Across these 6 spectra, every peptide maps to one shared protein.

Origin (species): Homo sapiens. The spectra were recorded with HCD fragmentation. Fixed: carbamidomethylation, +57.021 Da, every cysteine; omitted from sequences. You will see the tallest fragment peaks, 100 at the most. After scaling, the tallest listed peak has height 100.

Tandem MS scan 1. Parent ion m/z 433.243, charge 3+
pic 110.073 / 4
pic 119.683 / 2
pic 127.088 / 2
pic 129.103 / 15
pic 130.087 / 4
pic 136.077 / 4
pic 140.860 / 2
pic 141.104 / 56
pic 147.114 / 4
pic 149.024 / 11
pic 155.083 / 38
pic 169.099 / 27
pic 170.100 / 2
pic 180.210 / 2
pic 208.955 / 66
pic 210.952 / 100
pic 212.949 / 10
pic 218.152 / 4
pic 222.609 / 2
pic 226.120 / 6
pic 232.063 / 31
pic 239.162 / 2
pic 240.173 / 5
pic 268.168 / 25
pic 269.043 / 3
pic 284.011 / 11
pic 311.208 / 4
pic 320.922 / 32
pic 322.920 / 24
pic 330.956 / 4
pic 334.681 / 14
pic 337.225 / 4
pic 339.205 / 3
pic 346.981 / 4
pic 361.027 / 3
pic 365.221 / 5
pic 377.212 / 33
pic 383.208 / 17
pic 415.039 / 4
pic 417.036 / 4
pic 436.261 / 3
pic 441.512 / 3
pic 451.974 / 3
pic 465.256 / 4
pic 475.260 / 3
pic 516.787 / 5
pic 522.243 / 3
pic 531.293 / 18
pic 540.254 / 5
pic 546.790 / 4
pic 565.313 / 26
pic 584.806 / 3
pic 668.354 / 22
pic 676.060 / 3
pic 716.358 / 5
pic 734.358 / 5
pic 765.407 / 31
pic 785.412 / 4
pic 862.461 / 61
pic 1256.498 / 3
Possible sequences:
- PAPGLPPHGQQAK (confident)
Peak assignments: 110.073 [imm. H], 129.103 [y1-H2O], 130.087 [y1-NH3], 141.104 [a2], 147.114 [y1], 169.099 [b2], 218.152 [y2], 226.120 [int APG], 268.168 [int PGL], 334.681 [y6 2+], 339.205 [int APGL], 365.221 [int PGLP], 377.212 [y11 3+], 383.208 [y7 2+], 436.261 [b5], 516.787 [y10 2+], 531.293 [y5], 565.313 [y11 2+], 668.354 [y6], 765.407 [y7], 862.461 [y8]

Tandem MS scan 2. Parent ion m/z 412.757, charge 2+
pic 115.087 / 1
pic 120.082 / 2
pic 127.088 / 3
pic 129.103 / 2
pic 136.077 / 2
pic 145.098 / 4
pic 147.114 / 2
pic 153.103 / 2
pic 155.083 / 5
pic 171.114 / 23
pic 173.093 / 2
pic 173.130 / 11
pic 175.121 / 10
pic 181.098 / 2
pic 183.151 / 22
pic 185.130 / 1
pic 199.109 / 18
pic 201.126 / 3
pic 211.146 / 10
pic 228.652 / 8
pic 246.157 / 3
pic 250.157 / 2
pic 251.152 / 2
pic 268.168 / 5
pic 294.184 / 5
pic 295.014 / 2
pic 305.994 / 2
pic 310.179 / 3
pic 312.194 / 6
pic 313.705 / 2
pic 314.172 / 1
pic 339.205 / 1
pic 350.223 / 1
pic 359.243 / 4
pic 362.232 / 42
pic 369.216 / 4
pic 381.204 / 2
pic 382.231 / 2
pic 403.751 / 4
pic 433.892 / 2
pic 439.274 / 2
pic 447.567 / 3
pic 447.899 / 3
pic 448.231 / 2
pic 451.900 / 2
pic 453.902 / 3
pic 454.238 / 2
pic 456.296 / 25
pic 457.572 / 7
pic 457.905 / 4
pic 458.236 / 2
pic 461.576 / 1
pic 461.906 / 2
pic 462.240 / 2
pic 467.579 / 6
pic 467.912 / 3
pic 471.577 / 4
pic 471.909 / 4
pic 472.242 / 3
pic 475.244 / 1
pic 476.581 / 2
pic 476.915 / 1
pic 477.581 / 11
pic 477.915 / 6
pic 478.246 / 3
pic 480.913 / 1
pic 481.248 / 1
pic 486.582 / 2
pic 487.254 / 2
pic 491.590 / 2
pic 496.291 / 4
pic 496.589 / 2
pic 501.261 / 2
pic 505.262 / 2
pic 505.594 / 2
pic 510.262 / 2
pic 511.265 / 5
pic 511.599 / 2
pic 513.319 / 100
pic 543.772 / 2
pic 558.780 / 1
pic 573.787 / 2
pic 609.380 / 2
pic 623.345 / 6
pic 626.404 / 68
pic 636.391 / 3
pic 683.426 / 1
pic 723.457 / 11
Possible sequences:
- TPLGPLAR (confident)
Peak assignments: 127.088 [int GP-CO], 155.083 [int GP], 171.114 [a2], 175.121 [y1], 181.098 [b2-H2O], 183.151 [int PL-CO], 185.130 [int LA], 199.109 [b2], 211.146 [int PL], 228.652 [y4 2+], 246.157 [y2], 268.168 [int PLG], 294.184 [b3-H2O], 312.194 [b3], 313.705 [y6 2+], 339.205 [int GPLA], 359.243 [y3], 362.232 [y7 2+], 369.216 [b4], 403.751 [prec-H2O 2+], 439.274 [y4-NH3], 456.296 [y4], 496.291 [y5-NH3], 513.319 [y5], 609.380 [y6-NH3], 626.404 [y6], 723.457 [y7]

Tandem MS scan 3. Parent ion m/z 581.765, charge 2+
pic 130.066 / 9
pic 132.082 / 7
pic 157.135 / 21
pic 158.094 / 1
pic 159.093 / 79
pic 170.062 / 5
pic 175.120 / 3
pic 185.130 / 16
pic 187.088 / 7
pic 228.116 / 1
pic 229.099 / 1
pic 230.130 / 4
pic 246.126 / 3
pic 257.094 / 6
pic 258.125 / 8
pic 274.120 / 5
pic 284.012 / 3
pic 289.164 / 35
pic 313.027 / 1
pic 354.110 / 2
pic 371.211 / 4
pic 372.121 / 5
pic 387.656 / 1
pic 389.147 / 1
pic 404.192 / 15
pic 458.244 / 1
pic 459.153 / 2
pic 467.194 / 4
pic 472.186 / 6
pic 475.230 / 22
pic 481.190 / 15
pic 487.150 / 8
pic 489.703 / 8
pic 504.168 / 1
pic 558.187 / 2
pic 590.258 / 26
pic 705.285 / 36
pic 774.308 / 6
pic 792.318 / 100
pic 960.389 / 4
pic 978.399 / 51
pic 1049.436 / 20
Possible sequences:
- LAWSDDADGGR (confident)
Peak assignments: 157.135 [a2], 158.094 [y1-NH3], 159.093 [imm. W], 175.120 [y1], 185.130 [b2], 230.130 [int AW-CO], 246.126 [int WS-CO], 258.125 [int AW], 274.120 [int WS], 289.164 [y3], 371.211 [b3], 387.656 [y8-H2O 2+], 389.147 [int WSD], 404.192 [y4], 458.244 [b4], 475.230 [y5], 481.190 [y9-NH3 2+], 489.703 [y9 2+], 590.258 [y6], 705.285 [y7], 774.308 [y8-H2O], 792.318 [y8], 960.389 [y9-H2O], 978.399 [y9], 1049.436 [y10]

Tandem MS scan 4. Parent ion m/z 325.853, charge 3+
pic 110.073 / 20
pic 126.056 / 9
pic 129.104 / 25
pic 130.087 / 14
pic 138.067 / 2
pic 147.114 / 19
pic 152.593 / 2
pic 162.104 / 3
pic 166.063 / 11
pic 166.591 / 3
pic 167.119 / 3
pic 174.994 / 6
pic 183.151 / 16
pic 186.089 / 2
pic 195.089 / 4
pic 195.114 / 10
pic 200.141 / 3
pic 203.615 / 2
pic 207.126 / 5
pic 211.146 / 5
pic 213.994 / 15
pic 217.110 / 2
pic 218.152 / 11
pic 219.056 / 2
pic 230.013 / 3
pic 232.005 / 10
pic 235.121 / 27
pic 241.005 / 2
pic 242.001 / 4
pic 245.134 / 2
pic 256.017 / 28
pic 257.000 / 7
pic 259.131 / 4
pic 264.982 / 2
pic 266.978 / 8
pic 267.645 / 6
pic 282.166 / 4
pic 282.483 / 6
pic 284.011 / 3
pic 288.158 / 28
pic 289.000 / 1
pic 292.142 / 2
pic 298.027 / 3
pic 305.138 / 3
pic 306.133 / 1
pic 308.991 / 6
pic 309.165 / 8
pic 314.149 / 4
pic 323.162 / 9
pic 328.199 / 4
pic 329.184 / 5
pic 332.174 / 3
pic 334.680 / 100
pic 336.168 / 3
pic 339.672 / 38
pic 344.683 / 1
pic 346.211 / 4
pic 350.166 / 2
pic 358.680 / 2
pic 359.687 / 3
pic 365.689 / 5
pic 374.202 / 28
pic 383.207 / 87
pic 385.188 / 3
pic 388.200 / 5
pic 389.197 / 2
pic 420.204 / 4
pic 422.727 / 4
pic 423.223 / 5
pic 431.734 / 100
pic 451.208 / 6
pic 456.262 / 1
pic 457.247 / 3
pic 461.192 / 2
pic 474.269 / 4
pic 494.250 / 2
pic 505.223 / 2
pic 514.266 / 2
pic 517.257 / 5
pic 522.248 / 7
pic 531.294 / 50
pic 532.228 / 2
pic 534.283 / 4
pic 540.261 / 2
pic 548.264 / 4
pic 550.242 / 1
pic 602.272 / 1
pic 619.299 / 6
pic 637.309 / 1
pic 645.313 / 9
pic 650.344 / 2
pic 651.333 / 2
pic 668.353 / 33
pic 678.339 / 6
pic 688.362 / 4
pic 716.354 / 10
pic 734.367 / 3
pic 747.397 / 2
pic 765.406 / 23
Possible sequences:
- LPPHGQQAK (confident)
Peak assignments: 110.073 [imm. H], 129.104 [y1-H2O], 130.087 [y1-NH3], 147.114 [y1], 167.119 [int PP-CO], 183.151 [a2], 186.089 [int GQ], 195.089 [int HG], 195.114 [int PP], 200.141 [y2-H2O], 207.126 [int PH-CO], 211.146 [b2], 218.152 [y2], 235.121 [int PH], 288.158 [y8 3+], 292.142 [int PHG], 314.149 [int GQQ], 328.199 [y3-H2O], 329.184 [y3-NH3], 332.174 [int PPH], 334.680 [y6 2+], 346.211 [y3], 383.207 [y7 2+], 385.188 [int GQQA], 389.197 [int PPHG], 420.204 [int PHGQ], 423.223 [y8-NH3 2+], 431.734 [y8 2+], 451.208 [int HGQQ], 456.262 [y4-H2O], 457.247 [y4-NH3], 474.269 [y4], 514.266 [y5-NH3], 517.257 [int PPHGQ], 531.294 [y5], 548.264 [int PHGQQ], 619.299 [int PHGQQA], 645.313 [int PPHGQQ], 651.333 [y6-NH3], 668.353 [y6], 765.406 [y7]

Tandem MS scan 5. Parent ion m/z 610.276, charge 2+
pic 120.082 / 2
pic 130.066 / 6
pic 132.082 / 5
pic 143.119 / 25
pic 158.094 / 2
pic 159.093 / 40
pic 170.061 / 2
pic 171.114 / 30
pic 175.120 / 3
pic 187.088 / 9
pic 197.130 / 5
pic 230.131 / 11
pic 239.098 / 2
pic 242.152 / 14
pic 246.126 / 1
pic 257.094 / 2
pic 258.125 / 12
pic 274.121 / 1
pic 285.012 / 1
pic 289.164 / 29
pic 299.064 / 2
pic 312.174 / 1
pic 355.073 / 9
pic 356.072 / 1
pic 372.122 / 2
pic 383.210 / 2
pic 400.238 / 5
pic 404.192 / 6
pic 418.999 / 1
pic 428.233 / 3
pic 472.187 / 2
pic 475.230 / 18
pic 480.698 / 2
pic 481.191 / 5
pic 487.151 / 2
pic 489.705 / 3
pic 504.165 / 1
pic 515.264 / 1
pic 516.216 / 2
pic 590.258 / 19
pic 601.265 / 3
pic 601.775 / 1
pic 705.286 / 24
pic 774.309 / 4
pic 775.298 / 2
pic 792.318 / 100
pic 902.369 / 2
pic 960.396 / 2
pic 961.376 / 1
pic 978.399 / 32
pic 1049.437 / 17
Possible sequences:
- GLAWSDDADGGR (confident)
Peak assignments: 143.119 [a2], 158.094 [y1-NH3], 159.093 [imm. W], 171.114 [b2], 175.120 [y1], 230.131 [int AW-CO], 242.152 [b3], 246.126 [int WS-CO], 258.125 [int AW], 274.121 [int WS], 289.164 [y3], 400.238 [a4], 404.192 [y4], 428.233 [b4], 475.230 [y5], 480.698 [y9-H2O 2+], 481.191 [y9-NH3 2+], 489.705 [y9 2+], 515.264 [b5], 516.216 [y10-H2O 2+], 590.258 [y6], 601.265 [prec-H2O 2+], 705.286 [y7], 774.309 [y8-H2O], 775.298 [y8-NH3], 792.318 [y8], 960.396 [y9-H2O], 961.376 [y9-NH3], 978.399 [y9], 1049.437 [y10]

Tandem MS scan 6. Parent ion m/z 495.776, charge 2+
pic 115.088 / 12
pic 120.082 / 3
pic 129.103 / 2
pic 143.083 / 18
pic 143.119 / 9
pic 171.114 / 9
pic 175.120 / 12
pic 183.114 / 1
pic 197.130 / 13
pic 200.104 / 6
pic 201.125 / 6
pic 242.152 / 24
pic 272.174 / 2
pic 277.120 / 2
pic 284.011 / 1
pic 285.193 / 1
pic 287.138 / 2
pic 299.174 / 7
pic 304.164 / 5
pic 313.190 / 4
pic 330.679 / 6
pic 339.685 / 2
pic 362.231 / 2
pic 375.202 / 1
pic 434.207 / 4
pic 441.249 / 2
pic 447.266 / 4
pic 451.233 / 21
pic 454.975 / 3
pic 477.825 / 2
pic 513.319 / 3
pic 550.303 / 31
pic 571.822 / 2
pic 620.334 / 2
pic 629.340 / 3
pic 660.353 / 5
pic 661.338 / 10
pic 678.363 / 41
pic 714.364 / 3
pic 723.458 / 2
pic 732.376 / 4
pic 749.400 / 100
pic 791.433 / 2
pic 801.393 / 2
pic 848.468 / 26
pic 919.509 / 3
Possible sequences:
- AAVAQVFER (confident)
Peak assignments: 115.088 [a2], 120.082 [imm. F], 143.083 [b2], 143.119 [int AV-CO], 171.114 [int AV], 175.120 [y1], 200.104 [int AQ], 242.152 [b3], 277.120 [int FE], 285.193 [a4], 287.138 [y2-NH3], 299.174 [int VAQ], 304.164 [y2], 313.190 [b4], 330.679 [y5-H2O 2+], 339.685 [y5 2+], 375.202 [y6 2+], 434.207 [y3-NH3], 441.249 [b5], 451.233 [y3], 550.303 [y4], 660.353 [y5-H2O], 661.338 [y5-NH3], 678.363 [y5], 732.376 [y6-NH3], 749.400 [y6], 848.468 [y7], 919.509 [y8]

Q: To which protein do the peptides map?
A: AT-rich interactive domain-containing protein 3B (ARID3B, Q8IVW6).

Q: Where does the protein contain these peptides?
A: TPLGPLAR (64-71), AAVAQVFER (76-84), PAPGLPPHGQQAK (142-154), LPPHGQQAK (146-154), GLAWSDDADGGR (187-198), LAWSDDADGGR (188-198).

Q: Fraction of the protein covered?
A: They cover 42 of 561 residues (7%).